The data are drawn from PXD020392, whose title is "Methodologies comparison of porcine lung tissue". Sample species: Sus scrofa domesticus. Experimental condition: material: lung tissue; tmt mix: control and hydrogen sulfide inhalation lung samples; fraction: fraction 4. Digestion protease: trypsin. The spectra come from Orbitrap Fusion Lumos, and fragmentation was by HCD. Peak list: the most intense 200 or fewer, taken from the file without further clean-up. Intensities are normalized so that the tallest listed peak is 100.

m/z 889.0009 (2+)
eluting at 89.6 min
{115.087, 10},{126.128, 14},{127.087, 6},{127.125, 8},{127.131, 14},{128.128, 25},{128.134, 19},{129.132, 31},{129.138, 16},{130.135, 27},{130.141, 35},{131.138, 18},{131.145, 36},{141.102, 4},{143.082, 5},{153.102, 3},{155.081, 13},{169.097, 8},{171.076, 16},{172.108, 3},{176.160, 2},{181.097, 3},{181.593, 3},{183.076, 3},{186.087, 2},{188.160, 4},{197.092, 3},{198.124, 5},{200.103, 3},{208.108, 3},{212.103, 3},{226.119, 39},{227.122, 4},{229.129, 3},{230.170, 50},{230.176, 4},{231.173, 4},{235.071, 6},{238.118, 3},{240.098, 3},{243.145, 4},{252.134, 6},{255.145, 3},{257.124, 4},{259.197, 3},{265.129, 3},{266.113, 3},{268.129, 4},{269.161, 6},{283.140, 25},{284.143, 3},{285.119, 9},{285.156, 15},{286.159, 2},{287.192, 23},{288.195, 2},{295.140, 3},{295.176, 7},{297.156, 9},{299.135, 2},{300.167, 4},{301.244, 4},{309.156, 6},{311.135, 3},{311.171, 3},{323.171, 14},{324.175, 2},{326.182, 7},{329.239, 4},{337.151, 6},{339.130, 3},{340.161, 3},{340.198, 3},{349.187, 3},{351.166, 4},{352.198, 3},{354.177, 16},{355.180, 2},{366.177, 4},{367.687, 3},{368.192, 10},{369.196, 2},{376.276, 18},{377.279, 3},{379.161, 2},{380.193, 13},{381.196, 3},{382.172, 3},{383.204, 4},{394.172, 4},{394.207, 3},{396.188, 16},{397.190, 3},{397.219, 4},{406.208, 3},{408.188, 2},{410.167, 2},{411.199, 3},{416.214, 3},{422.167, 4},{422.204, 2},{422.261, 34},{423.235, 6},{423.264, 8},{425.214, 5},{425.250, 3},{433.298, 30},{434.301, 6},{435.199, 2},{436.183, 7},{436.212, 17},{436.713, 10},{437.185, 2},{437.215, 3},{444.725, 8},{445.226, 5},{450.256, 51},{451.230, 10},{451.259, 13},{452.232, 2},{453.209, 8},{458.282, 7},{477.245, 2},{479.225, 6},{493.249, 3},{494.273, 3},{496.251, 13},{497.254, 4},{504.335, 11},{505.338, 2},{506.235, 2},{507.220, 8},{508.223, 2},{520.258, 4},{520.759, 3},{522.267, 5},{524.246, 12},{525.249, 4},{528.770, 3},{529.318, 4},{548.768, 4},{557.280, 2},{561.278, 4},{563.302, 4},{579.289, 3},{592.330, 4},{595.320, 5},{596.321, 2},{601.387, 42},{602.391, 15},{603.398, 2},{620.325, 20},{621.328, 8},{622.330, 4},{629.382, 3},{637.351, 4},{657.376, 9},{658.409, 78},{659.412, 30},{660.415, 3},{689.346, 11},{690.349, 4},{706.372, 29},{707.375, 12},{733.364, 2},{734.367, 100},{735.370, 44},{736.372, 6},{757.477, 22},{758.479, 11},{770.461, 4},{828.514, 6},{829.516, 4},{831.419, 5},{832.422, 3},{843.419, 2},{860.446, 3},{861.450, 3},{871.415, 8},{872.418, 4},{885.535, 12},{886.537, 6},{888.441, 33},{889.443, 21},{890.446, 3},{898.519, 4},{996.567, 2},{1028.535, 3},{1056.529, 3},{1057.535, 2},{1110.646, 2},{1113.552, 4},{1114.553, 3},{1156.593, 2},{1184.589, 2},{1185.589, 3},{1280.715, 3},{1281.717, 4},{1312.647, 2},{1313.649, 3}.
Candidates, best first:
  [TMT6plex]-VEAQLQEM[Oxidation]QVK[TMT6plex], 0.90
PTMs: a TMT 6/10/11-plex tag on the N-terminus, oxidation on M8 and a TMT 6/10/11-plex tag on K11
Precursor mass error: +0.9 ppm
Explained intensity: 20%
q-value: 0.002
Order taken from the database: E7-V10
Annotation: y1 (376.276), b1 (329.239), b2 (458.282), b3 (529.318), b4 (657.376), b5 (770.461), b6 (898.519), b8-H2O (1156.593), a1 (301.244), a4 (629.382), whole tag (230.170), reporter ion (126.128), reporter ion (127.125), reporter ion (127.131), reporter ion (128.128), reporter ion (128.134), reporter ion (129.132), reporter ion (129.138), reporter ion (130.135), reporter ion (130.141), reporter ion (131.138), reporter ion (131.145), whole tag iso1 (231.173), y1 iso1 (377.279)